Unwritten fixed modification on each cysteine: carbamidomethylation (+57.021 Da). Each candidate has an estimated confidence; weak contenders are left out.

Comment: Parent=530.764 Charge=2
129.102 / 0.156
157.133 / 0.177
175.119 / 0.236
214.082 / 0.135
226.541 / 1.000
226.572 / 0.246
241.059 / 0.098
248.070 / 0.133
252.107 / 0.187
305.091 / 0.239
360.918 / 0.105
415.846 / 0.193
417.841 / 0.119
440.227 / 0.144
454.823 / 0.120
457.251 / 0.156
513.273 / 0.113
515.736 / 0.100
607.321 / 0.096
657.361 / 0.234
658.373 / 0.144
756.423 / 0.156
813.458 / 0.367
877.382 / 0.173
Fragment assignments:
175.119	y1
248.070	b2
305.091	b3
440.227	y4-NH3
457.251	y4
657.361	y6
813.458	y8
Possible sequences:
  SCGVSLPGQR, 0.99
Modified residues: only the fixed ones | Elemental formula: C42H73N15O15S | Intensity explained: 31% | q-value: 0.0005 | Protein: VHS domain-containing protein (FOMPIDRAFT_1023235, S8FJH0) | Order not shown by the fragments: S1-C2, S5-L6, P7-Q9

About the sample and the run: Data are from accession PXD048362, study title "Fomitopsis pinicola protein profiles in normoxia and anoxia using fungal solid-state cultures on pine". The sample was sourced from Fomitopsis pinicola. Digestion was done with trypsin. The mass spectrometer used for acquisition was Orbitrap Exploris 480.